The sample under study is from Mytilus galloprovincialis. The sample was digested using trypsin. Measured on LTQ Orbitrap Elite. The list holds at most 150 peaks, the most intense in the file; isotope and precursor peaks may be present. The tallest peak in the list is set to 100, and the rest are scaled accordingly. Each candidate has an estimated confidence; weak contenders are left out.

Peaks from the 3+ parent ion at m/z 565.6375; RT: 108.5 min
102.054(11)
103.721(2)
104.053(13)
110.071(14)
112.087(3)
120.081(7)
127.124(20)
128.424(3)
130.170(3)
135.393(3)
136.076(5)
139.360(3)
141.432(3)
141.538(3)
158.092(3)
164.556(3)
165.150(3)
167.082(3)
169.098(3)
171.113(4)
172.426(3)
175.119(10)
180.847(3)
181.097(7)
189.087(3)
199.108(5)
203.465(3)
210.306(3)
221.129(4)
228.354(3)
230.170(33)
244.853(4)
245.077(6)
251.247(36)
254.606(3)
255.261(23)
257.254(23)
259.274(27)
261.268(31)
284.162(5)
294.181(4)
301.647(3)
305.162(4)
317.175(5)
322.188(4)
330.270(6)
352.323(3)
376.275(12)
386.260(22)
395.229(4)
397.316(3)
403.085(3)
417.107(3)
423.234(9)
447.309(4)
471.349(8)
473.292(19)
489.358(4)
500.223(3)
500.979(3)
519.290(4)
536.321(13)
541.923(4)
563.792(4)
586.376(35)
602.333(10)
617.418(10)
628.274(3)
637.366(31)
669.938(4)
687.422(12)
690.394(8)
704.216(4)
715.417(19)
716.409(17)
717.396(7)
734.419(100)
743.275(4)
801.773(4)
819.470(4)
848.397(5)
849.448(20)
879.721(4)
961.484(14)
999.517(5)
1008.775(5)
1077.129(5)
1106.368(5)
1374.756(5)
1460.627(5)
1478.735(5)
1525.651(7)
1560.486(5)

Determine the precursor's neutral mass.
Multiplying (m/z − 1.00728) by 3 gives a neutral mass of 1693.891 Da.

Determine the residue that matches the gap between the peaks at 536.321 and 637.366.
The separation is 101.045, consistent with threonine (T) at residue mass 101.048.

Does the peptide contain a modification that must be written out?
Yes, the following: a TMT 6/10/11-plex tag on K2.

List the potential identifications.
IK[TMT6plex]DEMDPTLTFR (firm)

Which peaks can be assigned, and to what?
102.054 immonium E
104.053 immonium M
112.087 immonium R-17
120.081 immonium F
127.124 reporter
158.092 y1-17
175.119 y1
230.170 cleaved tag
305.162 y2-17
322.188 y2
423.234 y3
471.349 b2
519.290 y4-17
536.321 y4
586.376 b3
602.333 int. K[TMT6plex]DE
637.366 y5
687.422 a4
715.417 b4
716.409 y6-18
717.396 y6-17
734.419 y6
849.448 y7
961.484 b6

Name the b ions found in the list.
b2, b3, b4 and b6.

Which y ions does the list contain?
y1, y2, y3, y4, y5, y6 and y7.

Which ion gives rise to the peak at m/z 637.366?
What appears at m/z 637.366 is y5, namely the last 5 residues (TLTFR), charge 1+.